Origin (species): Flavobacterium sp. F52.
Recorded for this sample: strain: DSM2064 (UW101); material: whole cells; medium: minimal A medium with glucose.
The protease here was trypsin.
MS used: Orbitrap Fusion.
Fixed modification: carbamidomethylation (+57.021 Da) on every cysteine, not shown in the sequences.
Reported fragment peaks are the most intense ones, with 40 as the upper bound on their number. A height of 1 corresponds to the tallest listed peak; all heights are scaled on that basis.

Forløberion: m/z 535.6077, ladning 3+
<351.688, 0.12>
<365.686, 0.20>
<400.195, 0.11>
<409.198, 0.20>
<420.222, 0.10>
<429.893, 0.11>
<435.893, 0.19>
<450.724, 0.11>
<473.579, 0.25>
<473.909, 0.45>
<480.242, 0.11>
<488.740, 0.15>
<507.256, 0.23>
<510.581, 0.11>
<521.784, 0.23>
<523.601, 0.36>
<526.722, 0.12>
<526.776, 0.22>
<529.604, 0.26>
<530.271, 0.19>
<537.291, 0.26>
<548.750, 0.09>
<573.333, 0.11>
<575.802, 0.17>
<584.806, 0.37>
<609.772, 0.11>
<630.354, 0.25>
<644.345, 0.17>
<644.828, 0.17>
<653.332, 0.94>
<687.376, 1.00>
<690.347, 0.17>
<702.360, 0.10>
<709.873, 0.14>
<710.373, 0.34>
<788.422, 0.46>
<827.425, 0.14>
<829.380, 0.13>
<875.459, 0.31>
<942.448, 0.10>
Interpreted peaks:
y5	573.333
y6	630.354
y7	687.376
y8	788.422
y9	875.459
y12++	584.806
y13++	653.332
y13+++	435.893
y14++	709.873
b7++	365.686
b8++	409.198
b13++	609.772
y12-H2O++	575.802
y13-NH3++	644.828
b8-H2O++	400.195
b9-H2O++	450.724
prec-H2O+++	529.604
Suggested sequence: DAIHVGHSTGGGEVIR (near certain, 99%)
Modified residues: none
Molecular formula: C67H109N23O23
Calculated monoisotopic mass: 1603.8067 Da
Bond coverage: 9 of 15
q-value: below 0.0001
Measured neutral mass: 1603.801 Da
Order not fixed by the main ion series: D1-A2, V5-H7, G12-E13, V14-R16